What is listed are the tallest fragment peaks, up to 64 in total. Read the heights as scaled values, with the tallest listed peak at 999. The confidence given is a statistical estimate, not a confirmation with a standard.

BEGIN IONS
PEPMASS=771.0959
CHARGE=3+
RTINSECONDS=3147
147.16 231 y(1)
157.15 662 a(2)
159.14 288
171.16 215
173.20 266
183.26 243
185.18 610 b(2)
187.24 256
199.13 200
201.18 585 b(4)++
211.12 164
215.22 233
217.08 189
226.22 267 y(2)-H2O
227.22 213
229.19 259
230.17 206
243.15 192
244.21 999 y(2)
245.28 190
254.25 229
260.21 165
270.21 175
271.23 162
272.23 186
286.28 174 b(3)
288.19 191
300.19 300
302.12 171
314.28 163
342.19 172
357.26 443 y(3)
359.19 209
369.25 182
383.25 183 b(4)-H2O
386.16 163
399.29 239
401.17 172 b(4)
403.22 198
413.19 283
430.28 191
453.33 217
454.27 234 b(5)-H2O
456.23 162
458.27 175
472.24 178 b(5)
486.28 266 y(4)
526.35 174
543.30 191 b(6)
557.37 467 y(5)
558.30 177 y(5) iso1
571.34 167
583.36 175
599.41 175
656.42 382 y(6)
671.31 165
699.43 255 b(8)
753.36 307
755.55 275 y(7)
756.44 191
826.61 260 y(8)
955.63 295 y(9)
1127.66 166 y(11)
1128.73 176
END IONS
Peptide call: ALTDAAGVASLLTTAEAVVAELPK
P(correct): 0.99
Modifications: none
Chemical formula: C102H175N25O35
Precursor error: -1.0 ppm
Matched intensity: 47%
Bonds covered: 16 of 23
Protein match: Heat shock protein 60A (409384, A0A7M7R753)
Location: 521-544
Species: Apis mellifera
Precursor neutral mass: 2310.266 Da
Order not shown by the fragments: A1-L2, G7-V8, A9-T13, T14-A15

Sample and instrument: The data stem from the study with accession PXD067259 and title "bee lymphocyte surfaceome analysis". Species sampled: Apis mellifera. Conditions of this sample: material: hemocytes; extract: cell-surface tryptic shaving peptides. The digestion used trypsin. Which instrument and fragmentation? Orbitrap Exploris 240 and HCD. Fragment masses are of low resolution, good to about 0.5 m/z.